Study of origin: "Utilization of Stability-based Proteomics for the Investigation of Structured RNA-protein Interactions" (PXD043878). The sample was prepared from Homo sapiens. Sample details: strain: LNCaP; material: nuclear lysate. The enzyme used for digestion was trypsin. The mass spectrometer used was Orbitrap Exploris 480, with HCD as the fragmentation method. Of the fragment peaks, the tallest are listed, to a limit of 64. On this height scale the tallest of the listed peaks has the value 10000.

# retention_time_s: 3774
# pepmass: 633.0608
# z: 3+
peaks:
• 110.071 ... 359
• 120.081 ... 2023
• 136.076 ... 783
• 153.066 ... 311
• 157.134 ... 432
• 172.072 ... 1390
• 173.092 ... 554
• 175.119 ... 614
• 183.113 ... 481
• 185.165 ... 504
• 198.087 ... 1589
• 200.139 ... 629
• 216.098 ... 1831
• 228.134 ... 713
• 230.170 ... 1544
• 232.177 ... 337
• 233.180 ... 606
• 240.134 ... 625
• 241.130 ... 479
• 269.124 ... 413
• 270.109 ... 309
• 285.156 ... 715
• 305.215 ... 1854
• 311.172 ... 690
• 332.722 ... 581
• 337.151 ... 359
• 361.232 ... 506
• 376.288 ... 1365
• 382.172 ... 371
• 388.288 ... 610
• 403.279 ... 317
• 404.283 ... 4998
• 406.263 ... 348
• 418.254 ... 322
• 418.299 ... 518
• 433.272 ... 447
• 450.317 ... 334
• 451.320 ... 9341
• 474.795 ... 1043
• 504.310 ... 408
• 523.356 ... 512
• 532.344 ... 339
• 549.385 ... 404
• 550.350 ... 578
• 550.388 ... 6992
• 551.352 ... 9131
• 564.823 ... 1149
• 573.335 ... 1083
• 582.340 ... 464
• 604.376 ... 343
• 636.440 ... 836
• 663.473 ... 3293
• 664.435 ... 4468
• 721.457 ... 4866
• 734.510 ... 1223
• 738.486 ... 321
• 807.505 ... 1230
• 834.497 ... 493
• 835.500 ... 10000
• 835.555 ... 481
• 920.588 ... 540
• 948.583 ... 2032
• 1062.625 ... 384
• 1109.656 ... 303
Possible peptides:
1) [+304.2071]-VFIGNLNTALVK[+304.2071] [0.95]
2) [+304.2071]-VFIGNLNTAIVK[+304.2071] [0.05]
Elemental formula: C76[13C]14H151N17[15N]4O22
Precursor error: -4.6 ppm
Measured neutral mass: 1896.161 Da
Residues whose order the peaks leave open: none
Assignments under the best match: 120.081 (imm(F)), 172.072 (internal-GN), 173.092 (internal-TA), 198.087 (internal-NT-H2O), 200.139 (internal-NL-CO), 216.098 (internal-NT), 228.134 (internal-NL), 285.156 (internal-IGN), 305.215 (whole tag), 376.288 (a1), 404.283 (b1), 451.320 (y1), 523.356 (a2), 550.388 (y2), 551.352 (b2), 636.440 (a3), 663.473 (y3), 664.435 (b3), 721.457 (b4), 734.510 (y4), 807.505 (a5), 835.500 (b5), 835.555 (y5), 920.588 (a6), 948.583 (b6), 1062.625 (b7)